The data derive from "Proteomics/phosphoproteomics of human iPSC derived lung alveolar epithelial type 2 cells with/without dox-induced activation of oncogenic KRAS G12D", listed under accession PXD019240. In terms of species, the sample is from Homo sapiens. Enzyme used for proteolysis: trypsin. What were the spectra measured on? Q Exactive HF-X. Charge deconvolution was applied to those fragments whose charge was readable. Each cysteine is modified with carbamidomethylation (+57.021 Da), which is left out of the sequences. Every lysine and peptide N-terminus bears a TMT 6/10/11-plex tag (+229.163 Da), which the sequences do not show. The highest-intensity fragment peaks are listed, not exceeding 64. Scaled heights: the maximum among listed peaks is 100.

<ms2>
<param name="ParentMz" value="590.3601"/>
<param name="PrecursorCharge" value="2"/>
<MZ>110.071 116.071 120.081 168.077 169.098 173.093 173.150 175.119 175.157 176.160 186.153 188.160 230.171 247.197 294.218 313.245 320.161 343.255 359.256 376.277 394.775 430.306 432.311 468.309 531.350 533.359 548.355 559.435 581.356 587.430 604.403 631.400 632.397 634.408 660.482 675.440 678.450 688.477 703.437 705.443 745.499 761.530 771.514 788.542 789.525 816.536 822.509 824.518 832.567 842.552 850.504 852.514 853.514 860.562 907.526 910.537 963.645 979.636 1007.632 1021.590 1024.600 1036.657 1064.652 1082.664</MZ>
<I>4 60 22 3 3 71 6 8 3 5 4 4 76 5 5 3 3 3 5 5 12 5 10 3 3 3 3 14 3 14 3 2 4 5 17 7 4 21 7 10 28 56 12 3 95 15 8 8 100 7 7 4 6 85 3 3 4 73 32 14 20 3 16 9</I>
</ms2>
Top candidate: KTTAFGP (prob. 0.98)
Elemental formula: C49[13C]8H92N10[15N]2O14
Calculated monoisotopic mass: 1178.7065 Da
Intensity explained: 74%
Cleavages seen: 6 of 6
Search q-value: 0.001
Neutral mass: 1178.706 Da
Labelled peaks: {"y1": 116.071, "imm(F)": 120.081, "y2": 173.093, "cleaved tag": 230.171, "y3": 320.161, "a1": 559.435, "parent-18^2": 581.356, "b1": 587.430, "a2": 660.482, "b2": 688.477, "a3": 761.530, "b3-18": 771.514, "b3": 789.525, "a4": 832.567, "b4-18": 842.552, "b4": 860.562, "a5": 979.636, "b5": 1007.632, "a6": 1036.657, "b6": 1064.652}